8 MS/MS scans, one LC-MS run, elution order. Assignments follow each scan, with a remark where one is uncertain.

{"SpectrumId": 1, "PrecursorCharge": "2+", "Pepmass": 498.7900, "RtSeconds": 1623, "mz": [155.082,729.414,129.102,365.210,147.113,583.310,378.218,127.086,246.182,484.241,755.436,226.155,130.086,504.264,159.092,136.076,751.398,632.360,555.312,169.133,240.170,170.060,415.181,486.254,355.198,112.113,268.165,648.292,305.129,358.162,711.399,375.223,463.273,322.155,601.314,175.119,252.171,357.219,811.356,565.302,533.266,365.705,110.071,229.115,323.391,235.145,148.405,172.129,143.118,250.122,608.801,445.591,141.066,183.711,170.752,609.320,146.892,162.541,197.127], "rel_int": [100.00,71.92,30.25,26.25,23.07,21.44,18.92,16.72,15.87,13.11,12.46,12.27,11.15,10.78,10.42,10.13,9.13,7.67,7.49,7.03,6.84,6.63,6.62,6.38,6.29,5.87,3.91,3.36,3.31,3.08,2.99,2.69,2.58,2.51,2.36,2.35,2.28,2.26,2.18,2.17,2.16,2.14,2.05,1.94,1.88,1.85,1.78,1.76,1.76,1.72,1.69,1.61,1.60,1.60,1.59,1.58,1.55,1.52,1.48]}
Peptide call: [Delta:H(2)C(2)]-AGIPKEEVK (75%); alternatively something unlisted (25%)
Precursor neutral mass: 995.565 Da
Assigned peaks: 147.113 = y1; 246.182 = y2; 375.223 = y3; 504.264 = y4; 632.360 = y5; 729.414 = y6; 365.210 = y6^2; 155.082 = b2; 268.165 = b3; 751.398 = b7; 129.102 = y1-H2O; 130.086 = y1-NH3; 486.254 = y4-H2O; 711.399 = y6-H2O; 127.086 = a2; 240.170 = a3; 226.155 = int(PK); 355.198 = int(PKE); 358.162 = int(EEV); 484.241 = int(PKEE); 583.310 = int(PKEEV)

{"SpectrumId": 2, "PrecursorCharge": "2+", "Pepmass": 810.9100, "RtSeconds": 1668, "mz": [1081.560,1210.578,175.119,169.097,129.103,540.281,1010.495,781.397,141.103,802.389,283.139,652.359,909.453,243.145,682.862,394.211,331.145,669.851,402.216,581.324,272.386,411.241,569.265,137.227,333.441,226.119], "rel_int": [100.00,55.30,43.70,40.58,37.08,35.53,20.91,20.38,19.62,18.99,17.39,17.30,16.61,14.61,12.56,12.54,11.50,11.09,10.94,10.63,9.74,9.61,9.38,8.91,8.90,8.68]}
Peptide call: [Delta:H(2)C(2)]-AANKEATQEAFMKR (90%)
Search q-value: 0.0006
From protein: Fructose-bisphosphate aldolase B (ALDOB, P05062)
Precursor neutral mass: 1619.805 Da
Assigned peaks: 175.119 = y1; 581.324 = y4; 652.359 = y5; 781.397 = y6; 909.453 = y7; 1010.495 = y8; 1081.560 = y9; 1210.578 = y10; 669.851 = y11^2; 169.097 = b2; 283.139 = b3; 411.241 = b4; 540.281 = b5; 394.211 = b4-NH3; 141.103 = a2; 802.389 = precursor-NH3^2; 243.145 = int(NK)

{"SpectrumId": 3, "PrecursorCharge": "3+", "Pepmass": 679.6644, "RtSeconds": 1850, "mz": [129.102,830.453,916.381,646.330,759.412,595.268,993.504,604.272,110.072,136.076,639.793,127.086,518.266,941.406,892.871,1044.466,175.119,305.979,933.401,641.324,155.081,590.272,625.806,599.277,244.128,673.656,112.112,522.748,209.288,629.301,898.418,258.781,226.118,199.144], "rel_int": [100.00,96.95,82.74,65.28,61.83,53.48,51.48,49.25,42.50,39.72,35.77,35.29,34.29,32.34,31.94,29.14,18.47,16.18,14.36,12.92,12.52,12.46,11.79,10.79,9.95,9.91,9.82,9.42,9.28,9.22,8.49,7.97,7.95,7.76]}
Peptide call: [Delta:H(2)C(2)]-ISREEC[Carbamidomethyl]DKYALQSQQR (75%); alternatively something unlisted (25%)
Precursor neutral mass: 2035.971 Da
Assigned peaks: 175.119 = y1; 518.266 = y4; 646.330 = y5; 759.412 = y6; 830.453 = y7; 993.504 = y8; 641.324 = b5; 916.381 = b7; 1044.466 = b8; 522.748 = b8^2; 604.272 = b9^2; 639.793 = b10^2; 629.301 = y5-NH3; 595.268 = b9-H2O^2; 112.112 = a1; 199.144 = a2; 673.656 = precursor-H2O^3; 244.128 = int(DK); 136.076 = imm(Y)

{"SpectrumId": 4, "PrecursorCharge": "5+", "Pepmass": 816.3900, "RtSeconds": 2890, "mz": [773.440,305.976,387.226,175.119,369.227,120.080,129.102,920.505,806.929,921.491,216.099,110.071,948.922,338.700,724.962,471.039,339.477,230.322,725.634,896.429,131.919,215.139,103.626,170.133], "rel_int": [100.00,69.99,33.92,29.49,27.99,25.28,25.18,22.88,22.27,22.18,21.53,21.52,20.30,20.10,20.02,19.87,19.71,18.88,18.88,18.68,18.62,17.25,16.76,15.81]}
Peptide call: TNENDPAKHGDQHEGQHYNISPQDLETVFPHGLPPR selected as M+3 (40%); alternatively TNEN[Deamidated]DPAKHGDQHEGQHYNISPQDLETVFPHGLPPR selected as M+2 (5%); alternatively TNENDPAKHGDQHEGQHYN[Deamidated]ISPQDLETVFPHGLPPR selected as M+2 (5%); alternatively something unlisted (50%)
Precursor neutral mass: 4076.914 Da (M+3 peak)
Assigned peaks for the leading candidate: 175.119 = y1; 369.227 = y3; 338.700 = y6^2; 773.440 = y7; 387.226 = y7^2; 920.505 = y8; 216.099 = b2; 110.071 = imm(H); 120.080 = imm(F)

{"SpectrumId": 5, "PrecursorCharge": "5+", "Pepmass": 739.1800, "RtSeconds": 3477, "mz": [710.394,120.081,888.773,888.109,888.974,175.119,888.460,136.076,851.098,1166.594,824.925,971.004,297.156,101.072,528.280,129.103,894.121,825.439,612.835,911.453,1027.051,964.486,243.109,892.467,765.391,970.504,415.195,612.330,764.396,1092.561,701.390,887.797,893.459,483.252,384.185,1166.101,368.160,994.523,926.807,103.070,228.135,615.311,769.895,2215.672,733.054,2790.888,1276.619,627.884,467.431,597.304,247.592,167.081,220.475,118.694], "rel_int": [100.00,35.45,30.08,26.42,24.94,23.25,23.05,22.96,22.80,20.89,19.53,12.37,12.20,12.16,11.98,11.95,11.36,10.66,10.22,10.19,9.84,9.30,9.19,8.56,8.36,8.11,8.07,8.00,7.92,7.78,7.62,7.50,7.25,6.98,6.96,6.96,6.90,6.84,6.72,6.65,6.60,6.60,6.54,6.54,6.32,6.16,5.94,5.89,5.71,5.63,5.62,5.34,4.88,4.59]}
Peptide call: ATNQISPAQVQGYFMLYKNDPVGAIHNAESLRR selected as M+3 (85%); alternatively ATNQISPAQVQ[Deamidated]GYFMLYKNDPVGAIHNAESLRR selected as M+2 (5%)
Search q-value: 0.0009
From protein: Mitochondrial chaperone BCS1 (BCS1L, Q9Y276)
Precursor neutral mass: 3690.864 Da (M+3 peak)
Assigned peaks for the leading candidate: 175.119 = y1; 612.330 = y11^2; 710.394 = y13^2; 824.925 = y15^2; 888.974 = y16^2; 970.504 = y17^2; 1027.051 = y18^2; 1092.561 = y19^2; 1166.101 = y20^2; 851.098 = y22^3; 926.807 = y24^3; 415.195 = b4; 528.280 = b5; 615.311 = b6; 911.453 = b9; 483.252 = y8-NH3^2; 701.390 = y13-H2O^2; 597.304 = b6-H2O; 765.391 = b8-H2O; 893.459 = b9-H2O; 228.135 = int(QV); 243.109 = int(NQ); 297.156 = int(PAQ); 368.160 = int(GYF); 384.185 = int(SPAQ); 101.072 = imm(Q); 120.081 = imm(F); 136.076 = imm(Y); 612.835 = y11^2 M+1; 971.004 = y17^2 M+1; 1166.594 = y20^2 M+1

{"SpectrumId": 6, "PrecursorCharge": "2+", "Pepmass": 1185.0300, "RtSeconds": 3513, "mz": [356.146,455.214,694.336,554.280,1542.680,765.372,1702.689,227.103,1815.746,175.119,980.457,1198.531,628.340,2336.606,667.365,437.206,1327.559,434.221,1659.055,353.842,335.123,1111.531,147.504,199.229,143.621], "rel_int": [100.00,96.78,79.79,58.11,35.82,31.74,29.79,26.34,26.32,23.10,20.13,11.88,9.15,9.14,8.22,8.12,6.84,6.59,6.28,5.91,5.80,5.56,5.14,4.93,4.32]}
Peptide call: [Delta:H(2)C(2)]-EAEVVLC[Carbamidomethyl]GGTESMSQAPYC[Carbamidomethyl]VR (90%)
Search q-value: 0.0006
From protein: 3-ketoacyl-CoA thiolase, mitochondrial (ACAA2, P42765)
Precursor neutral mass: 2368.045 Da
Assigned peaks: 175.119 = y1; 434.221 = y3; 694.336 = y5; 765.372 = y6; 980.457 = y8; 1198.531 = y10; 1327.559 = y11; 1542.680 = y14; 1702.689 = y15; 227.103 = b2; 356.146 = b3; 455.214 = b4; 554.280 = b5; 667.365 = b6; 437.206 = b4-H2O

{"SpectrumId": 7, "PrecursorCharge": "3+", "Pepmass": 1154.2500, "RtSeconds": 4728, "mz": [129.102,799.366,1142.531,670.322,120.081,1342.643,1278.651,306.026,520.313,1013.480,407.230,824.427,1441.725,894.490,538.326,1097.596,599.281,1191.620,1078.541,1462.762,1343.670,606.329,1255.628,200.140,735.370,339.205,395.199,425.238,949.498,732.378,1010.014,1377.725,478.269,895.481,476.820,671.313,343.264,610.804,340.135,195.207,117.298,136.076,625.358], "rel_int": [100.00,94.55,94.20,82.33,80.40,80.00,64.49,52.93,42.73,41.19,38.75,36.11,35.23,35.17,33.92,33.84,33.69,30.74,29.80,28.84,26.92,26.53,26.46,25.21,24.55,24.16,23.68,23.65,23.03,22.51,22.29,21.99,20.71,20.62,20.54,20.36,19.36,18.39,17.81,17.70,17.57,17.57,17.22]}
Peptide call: AKLDNNKELAFFANALEEVSIETIEAGFM[Oxidation]TK selected as M+1 (90%)
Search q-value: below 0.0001
From protein: Isocitrate dehydrogenase [NADP] cytoplasmic (IDH1, O75874)
Precursor neutral mass: 3459.728 Da (M+1 peak)
Assigned peaks: 395.199 = y3; 599.281 = y5; 670.322 = y6; 799.366 = y7; 1013.480 = y9; 1142.531 = y10; 1255.628 = y11; 1342.643 = y12; 1441.725 = y13; 200.140 = b2; 1097.596 = b10; 1462.762 = b13; 824.427 = b15^2; 1010.014 = b18^2; 129.102 = y1-H2O; 478.269 = y4-CH4SO; 735.370 = y7-CH4SO; 949.498 = y9-CH4SO; 1078.541 = y10-CH4SO; 1191.620 = y11-CH4SO; 1278.651 = y12-CH4SO; 1377.725 = y13-CH4SO; 895.481 = b8-H2O; 120.081 = imm(F)

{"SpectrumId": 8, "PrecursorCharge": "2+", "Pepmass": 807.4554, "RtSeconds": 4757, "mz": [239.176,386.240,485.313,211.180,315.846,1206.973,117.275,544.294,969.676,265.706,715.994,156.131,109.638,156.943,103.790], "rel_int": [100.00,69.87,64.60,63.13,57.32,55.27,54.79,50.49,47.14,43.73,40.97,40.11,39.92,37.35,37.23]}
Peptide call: [Delta:H(2)C(2)]-IVFVLSSALNPWNK (40%); alternatively something unlisted (60%)
Precursor neutral mass: 1612.896 Da
Assigned peaks: 544.294 = y4; 239.176 = b2; 386.240 = b3; 485.313 = b4; 211.180 = a2

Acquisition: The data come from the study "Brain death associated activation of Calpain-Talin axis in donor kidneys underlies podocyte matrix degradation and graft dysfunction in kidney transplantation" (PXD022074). This one is from Homo sapiens. The protein sample was treated with trypsin for digestion. MS instrument: Q Exactive HF.